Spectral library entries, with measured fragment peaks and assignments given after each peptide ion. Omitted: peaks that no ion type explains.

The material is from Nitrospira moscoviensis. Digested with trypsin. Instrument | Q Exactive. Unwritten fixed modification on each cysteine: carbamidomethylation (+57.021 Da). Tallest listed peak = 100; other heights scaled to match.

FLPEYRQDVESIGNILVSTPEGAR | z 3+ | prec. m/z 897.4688
187.108 6 int VS
199.109 8 int TP
200.140 9 int NI-CO
201.124 14 int SI
227.102 14 int PE
228.134 11 int NI
233.165 53 a2
240.134 7 int SIG-H2O
258.146 5 int SIG
261.161 21 b2
285.156 20 int IGN
303.178 28 y3
372.189 7 int SIGN
503.249 10 int LPEY
512.245 14 y5-NH3
529.275 37 y5
630.323 25 y6
717.354 98 y7
789.353 16 int PEYRQD
816.422 84 y8
911.484 6 y9-H2O
929.507 100 y9
1042.587 10 y10
1049.512 13 b8
1148.572 8 b9
1156.626 11 y11
1213.667 22 y12
1215.621 11 y22++
1277.634 7 b10
1346.645 10 b11-H2O
1364.647 8 b11
1365.651 8 b11 M+1
1648.795 11 b14
Estimated confidence: almost certain

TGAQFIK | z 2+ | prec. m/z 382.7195
74.061 100 a1
84.045 27 imm. Q-NH3
84.082 20 imm. K-NH3
86.097 29 imm. L/I
101.072 17 imm. Q
120.081 10 imm. F
129.103 18 y1-H2O
130.087 17 y1-NH3
131.082 22 a2
141.066 4 b2-H2O
147.113 26 y1
159.077 24 b2
212.102 2 b3-H2O
230.114 2 b3
257.124 14 int GAQ
260.197 10 y2
347.173 10 int AQF
358.172 3 b4
404.193 9 int GAQF
407.266 7 y3
517.311 3 y4-H2O
518.300 4 y4-NH3
535.325 3 y4
606.359 2 y5
663.383 7 y6
Estimated confidence: almost certain

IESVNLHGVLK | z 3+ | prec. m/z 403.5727
84.045 6 imm. E-H2O
84.082 18 imm. K-NH3
86.097 100 imm. L/I
87.056 4 imm. N
102.056 7 imm. E
110.072 12 imm. H
129.103 18 y1-H2O
130.087 14 y1-NH3
147.113 14 y1
215.139 18 a2
243.135 5 b2
260.197 6 y2
294.157 5 int HGV
301.152 3 int SVN
365.194 2 int NLH
407.240 5 int LHGV
416.286 8 y4
422.215 3 int NLHG
553.347 8 y5
666.422 3 y6
780.475 7 y7
Estimated confidence: almost certain

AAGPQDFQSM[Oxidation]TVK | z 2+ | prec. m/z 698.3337
101.072 53 imm. Q
115.087 58 a2
120.081 53 imm. F
129.103 100 y1-H2O
130.087 32 y1-NH3
143.082 41 b2
147.113 72 y1
172.108 19 a3
246.182 27 y2
347.233 16 y3
517.301 19 y5-CH4SO
581.296 43 y5
792.421 32 y7-CH4SO
856.410 35 y7
971.443 33 y8
Estimated confidence: almost certain